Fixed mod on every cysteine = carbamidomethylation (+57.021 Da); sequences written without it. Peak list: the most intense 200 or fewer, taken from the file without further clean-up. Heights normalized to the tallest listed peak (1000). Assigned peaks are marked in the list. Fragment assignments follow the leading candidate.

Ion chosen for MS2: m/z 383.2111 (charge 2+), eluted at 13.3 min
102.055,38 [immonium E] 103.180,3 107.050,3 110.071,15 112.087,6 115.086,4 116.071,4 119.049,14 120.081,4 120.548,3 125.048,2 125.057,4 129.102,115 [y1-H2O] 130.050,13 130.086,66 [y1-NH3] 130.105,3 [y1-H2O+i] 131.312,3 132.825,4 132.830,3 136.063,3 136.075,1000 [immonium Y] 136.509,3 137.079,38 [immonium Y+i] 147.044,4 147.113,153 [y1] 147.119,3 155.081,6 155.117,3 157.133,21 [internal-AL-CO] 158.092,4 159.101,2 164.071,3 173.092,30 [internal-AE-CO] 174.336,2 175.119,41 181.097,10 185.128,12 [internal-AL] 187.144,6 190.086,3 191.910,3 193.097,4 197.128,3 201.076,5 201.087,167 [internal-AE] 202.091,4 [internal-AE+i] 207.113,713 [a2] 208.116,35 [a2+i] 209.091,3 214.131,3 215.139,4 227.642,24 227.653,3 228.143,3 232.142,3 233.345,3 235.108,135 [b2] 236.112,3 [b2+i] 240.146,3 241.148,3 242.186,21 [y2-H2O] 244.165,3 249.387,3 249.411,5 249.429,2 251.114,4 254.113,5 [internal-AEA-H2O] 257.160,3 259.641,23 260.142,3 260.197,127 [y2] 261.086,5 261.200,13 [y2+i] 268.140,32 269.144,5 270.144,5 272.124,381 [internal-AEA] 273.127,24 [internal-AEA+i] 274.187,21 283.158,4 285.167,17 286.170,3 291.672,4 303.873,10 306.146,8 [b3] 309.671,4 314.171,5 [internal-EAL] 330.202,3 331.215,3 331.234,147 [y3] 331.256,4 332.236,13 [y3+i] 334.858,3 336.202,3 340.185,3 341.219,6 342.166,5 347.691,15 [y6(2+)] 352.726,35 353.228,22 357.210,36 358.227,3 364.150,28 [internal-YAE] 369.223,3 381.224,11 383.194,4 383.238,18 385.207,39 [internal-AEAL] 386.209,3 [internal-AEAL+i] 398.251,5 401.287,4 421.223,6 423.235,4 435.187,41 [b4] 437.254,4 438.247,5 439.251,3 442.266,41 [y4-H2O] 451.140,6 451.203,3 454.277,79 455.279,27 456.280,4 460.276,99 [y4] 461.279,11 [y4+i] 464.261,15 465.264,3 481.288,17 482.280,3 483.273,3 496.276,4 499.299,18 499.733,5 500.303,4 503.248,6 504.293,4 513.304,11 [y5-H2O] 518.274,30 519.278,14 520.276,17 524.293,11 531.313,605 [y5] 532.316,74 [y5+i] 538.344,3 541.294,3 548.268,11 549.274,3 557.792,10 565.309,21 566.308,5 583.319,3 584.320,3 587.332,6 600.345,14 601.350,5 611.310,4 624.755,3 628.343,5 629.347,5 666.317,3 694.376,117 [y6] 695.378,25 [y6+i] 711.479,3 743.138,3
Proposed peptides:
1) AYAEALK (near certain)
PTMs: none; Formula: C35H56N8O11; Theoretical neutral mass: 764.4069 Da; Precursor mass error: +1.0 ppm; Source protein: Tropomodulin-1 (TMOD1, P28289); Residues: 215-221; Measured neutral mass: 764.408 Da

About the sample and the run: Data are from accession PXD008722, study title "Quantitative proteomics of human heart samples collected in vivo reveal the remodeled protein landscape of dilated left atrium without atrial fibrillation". Species sampled: Homo sapiens. Digestion of the proteins employed trypsin. The spectra come from Q Exactive, and fragmentation was by HCD.